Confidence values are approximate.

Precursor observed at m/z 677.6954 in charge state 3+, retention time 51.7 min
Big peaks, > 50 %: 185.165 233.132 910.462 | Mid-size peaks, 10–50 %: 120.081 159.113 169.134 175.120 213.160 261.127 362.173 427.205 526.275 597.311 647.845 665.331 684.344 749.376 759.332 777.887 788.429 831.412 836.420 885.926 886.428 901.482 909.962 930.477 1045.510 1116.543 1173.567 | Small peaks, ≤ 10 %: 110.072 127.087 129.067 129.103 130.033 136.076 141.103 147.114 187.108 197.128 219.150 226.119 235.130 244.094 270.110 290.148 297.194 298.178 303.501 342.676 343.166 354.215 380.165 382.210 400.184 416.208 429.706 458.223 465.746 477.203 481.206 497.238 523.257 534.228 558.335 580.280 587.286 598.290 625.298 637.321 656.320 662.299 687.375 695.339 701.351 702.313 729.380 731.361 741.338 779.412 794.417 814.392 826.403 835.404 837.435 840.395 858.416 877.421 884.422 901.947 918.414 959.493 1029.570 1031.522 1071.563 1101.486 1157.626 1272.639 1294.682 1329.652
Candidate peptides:
- LVFDVYHQQITEGNVIR (firm, 99%)
Elemental formula: C92H143N25O27
Precursor error: +2.9 ppm
Intensity explained: 31%
Backbone bonds with an ion: 11 of 16
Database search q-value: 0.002
Labelled peaks:
110.072 → H immonium
120.081 → F immonium
136.076 → Y immonium
175.120 → y1
185.165 → a2
213.160 → b2
362.173 → VFD internal
400.184 → EGNV internal
558.335 → y5
647.845 → y11^2+
687.375 → y6
729.380 → y12^2+
788.429 → y7
814.392 → b14-NH3^2+
836.420 → y14^2+
909.962 → y15^2+
910.462 → y15^2+ iso1
959.493 → y16^2+
1029.570 → y9
1157.626 → y10
1294.682 → y11

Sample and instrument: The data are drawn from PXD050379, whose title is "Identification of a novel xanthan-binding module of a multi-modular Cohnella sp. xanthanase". The biological material was derived from Cohnella sp. Recorded for this sample: strain: 56 VKM B-36720; genome: JAZDQE000000000; material: culture supernatant (secretome); extract: in-gel tryptic digest. The sample was digested using trypsin. Peptides were fragmented with HCD and the spectra were recorded on Q Exactive HF.